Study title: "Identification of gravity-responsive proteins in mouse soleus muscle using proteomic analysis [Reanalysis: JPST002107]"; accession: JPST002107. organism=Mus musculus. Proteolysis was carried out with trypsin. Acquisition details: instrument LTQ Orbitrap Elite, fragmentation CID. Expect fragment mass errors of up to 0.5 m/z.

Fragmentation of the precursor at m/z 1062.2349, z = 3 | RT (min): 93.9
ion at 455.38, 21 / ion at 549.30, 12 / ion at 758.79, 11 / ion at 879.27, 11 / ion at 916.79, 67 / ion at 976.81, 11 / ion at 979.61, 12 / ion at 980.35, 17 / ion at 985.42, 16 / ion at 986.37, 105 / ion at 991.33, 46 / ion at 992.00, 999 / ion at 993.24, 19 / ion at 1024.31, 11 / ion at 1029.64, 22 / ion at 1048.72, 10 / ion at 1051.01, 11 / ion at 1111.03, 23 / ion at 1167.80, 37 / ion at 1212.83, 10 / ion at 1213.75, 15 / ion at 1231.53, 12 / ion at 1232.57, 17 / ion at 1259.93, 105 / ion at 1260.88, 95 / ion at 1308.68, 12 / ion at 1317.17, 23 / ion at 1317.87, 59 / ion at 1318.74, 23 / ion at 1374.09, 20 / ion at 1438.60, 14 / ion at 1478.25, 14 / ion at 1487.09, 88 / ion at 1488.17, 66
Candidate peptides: {"VIPELNGKLTGMAFRVPTPN[Deamidated]VSVVDLTC[Carbamidomethyl]R": "55%", "another sequence or form": "45%"}
Identified fragments: y20^2 = 1111.03; y21^2 = 1167.80; y23^2 = 1259.93; y24^2 = 1317.17; y27^2 = 1487.09; y27^3 = 992.00; y28^3 = 1029.64